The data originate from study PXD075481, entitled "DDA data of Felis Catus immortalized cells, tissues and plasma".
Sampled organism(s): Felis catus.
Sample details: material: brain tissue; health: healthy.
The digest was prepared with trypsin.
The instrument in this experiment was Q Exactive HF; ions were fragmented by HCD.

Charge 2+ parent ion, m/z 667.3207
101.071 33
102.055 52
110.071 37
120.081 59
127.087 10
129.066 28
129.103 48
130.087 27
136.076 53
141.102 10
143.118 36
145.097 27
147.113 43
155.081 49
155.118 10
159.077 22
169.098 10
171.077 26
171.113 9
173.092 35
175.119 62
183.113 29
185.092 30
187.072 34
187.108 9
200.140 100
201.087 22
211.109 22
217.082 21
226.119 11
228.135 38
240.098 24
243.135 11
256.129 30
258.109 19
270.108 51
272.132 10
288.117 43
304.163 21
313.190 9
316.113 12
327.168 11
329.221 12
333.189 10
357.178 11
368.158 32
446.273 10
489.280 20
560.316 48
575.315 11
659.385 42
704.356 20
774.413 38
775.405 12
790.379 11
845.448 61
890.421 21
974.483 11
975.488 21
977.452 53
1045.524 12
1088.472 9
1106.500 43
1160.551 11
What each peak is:
Imm-E: 102.055
y1: 175.119
a2: 200.140
b2-NH3: 211.109
b2: 228.135
int(GEE): 316.113
y3: 333.189
b3: 357.178
y4: 446.273
y5: 575.315
y6: 704.356
y8: 890.421
y9: 977.452
y10: 1106.500
Candidates: {"NLESGEEELASR": 0.99}
PTMs: none
Mass error: +8.3 ppm
Share of listed intensity explained: 26%
Cleavages seen: 8 of 11
Protein match: Serine/threonine-protein phosphatase PGAM5, mitochondrial (PGAM5, A0ABI8A2M5)
Residues: 154-165
Taxon: Felis catus
Observed mass: 1332.627 Da
Stretches of unproven order: N1-L2, G5-E6, A10-S11
Probable second peptide in the scan: ATDAEADVASLNR (2+), giving b2 173.092, b3 288.117, y4 489.280, y5 560.316, y6 659.385, y7 774.413, y8 845.448, y10 1045.524, y11 1160.551